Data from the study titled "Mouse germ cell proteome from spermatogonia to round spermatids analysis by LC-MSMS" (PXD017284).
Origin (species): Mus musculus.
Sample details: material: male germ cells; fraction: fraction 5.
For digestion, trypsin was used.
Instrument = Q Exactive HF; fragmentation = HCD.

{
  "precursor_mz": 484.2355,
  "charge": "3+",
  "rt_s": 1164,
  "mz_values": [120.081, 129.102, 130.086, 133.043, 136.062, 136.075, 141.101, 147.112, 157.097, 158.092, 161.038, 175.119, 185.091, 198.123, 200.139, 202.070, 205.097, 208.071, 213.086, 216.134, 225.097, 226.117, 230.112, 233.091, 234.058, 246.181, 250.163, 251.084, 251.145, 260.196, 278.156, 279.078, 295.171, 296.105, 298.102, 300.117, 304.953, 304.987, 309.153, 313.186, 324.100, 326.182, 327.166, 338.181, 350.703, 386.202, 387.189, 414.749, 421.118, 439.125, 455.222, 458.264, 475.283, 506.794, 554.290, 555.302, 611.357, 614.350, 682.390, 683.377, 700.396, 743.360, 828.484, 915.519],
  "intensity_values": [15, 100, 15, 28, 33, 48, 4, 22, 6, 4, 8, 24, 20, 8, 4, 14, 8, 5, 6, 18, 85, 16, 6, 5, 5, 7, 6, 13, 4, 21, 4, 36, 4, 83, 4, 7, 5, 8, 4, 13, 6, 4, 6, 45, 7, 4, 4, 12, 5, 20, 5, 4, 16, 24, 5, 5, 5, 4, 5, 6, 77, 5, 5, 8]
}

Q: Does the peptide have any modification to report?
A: Yes. Modification list: carbamidomethylation on C1.

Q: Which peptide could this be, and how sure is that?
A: C(cam)YDPSKPQTQVK 0.99

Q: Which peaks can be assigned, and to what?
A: y1 = 147.112, y2 = 246.181, y4 = 475.283, y6 = 700.396, y6++ = 350.703, y7 = 828.484, y7++ = 414.749, y8 = 915.519, y8++ = 458.264, y9++ = 506.794, b2 = 324.100, b3 = 439.125, y1-H2O = 129.102, y1-NH3 = 130.086, y6-H2O = 682.390, y6-NH3 = 683.377, y10-H2O++ = 555.302, b3-H2O = 421.118, a1 = 133.043, a2 = 296.105, int DPS = 300.117, int PQT-H2O = 309.153, int PSK = 313.186, int PQT = 327.166, int PQTQ = 455.222, int PQTQV = 554.290, imm Y = 136.075

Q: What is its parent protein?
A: Lariat debranching enzyme (Dbr1, Q923B1), residues 347 to 358.

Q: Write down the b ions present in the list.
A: b2 and b3.

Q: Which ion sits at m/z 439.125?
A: The ion b3 gives the peak at m/z 439.125; it corresponds to the first 3 residues (CYD), charge 1+.

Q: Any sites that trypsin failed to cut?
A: None.